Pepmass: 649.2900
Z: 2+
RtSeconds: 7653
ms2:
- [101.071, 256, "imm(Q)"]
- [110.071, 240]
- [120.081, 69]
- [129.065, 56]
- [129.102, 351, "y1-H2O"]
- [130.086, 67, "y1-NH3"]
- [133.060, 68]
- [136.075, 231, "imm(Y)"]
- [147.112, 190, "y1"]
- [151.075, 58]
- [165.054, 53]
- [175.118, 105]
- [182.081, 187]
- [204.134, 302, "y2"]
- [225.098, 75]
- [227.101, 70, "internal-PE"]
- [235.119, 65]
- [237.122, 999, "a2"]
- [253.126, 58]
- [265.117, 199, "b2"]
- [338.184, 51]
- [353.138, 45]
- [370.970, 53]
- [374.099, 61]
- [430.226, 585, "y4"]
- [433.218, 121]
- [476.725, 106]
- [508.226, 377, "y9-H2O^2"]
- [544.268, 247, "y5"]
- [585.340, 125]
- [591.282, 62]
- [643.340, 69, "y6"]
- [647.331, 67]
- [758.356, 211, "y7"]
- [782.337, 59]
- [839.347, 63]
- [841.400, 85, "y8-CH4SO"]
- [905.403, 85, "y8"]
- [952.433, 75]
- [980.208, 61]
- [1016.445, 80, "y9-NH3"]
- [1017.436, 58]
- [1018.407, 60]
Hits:
1. TYQM[+15.9949]DVNPEGK [99%]
Modified residues: oxidation on M4 | Calculated mass: 1296.5656 Da | Cleavages seen: 8 of 10 | Species: Homo sapiens | Observed mass: 1296.565 Da | Residues the ladder does not order: T1-Y2, P8-E9

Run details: The sample was prepared from Homo sapiens. Conditions of this sample: extract: multidrug inhibitor bead kinase enrichment; method: 2 m monolithic silica-C18 column, Q Exactive. Precursor fragmentation: HCD.